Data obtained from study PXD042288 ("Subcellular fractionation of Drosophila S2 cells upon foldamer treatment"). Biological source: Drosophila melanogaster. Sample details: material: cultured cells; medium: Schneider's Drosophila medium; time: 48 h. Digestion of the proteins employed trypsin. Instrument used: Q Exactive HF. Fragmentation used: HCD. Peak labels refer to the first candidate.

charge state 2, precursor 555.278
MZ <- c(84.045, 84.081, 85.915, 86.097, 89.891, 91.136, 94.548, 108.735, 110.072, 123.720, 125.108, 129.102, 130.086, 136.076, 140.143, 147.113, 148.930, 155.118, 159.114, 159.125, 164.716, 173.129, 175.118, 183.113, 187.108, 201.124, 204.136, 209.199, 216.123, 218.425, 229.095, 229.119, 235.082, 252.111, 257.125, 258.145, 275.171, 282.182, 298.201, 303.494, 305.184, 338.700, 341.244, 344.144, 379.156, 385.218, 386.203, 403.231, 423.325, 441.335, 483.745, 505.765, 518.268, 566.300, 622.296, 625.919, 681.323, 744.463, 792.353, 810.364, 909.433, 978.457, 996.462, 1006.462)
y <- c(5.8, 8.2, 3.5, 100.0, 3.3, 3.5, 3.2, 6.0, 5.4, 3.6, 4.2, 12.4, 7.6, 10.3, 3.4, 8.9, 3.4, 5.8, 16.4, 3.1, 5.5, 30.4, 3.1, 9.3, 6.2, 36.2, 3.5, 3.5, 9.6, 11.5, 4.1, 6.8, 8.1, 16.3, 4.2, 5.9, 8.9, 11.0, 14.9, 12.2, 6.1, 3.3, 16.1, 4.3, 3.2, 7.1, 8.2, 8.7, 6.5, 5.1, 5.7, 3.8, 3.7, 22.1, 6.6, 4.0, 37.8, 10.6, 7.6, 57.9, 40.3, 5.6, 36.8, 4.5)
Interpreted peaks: 147.113 y1 +K, 275.171 y2 +Q, 403.231 y3 +Q, 566.300 y4 +Y, 681.323 y5 +D, 810.364 y6 +E, 909.433 y7 +V, 996.462 y8 +S, 201.124 b2 +LS, 129.102 y1-18, 130.086 y1-17, 258.145 y2-17, 385.218 y3-18, 386.203 y3-17, 792.353 y6-18, 978.457 y8-18, 183.113 b2-18, 282.182 b3-18, 173.129 a2, 159.114 internal SV-28, 187.108 internal SV, 229.119 internal VE, 257.125 internal QQ, 344.144 internal VED, 84.045 immonium E-18, 84.081 immonium K-17, 86.097 immonium L/I, 136.076 immonium Y
What it could be: {"LSVEDYQQK": "99%"}
Modified residues: none
Formula: C48H76N12O18
Theoretical neutral mass: 1108.5401 Da
Matched intensity: 70%
Bond coverage: 8 of 8
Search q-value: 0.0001
Protein match: Adenylyltransferase and sulfurtransferase MOCS3 (Mocs3, Q9VLJ8)
Protein positions: 345-353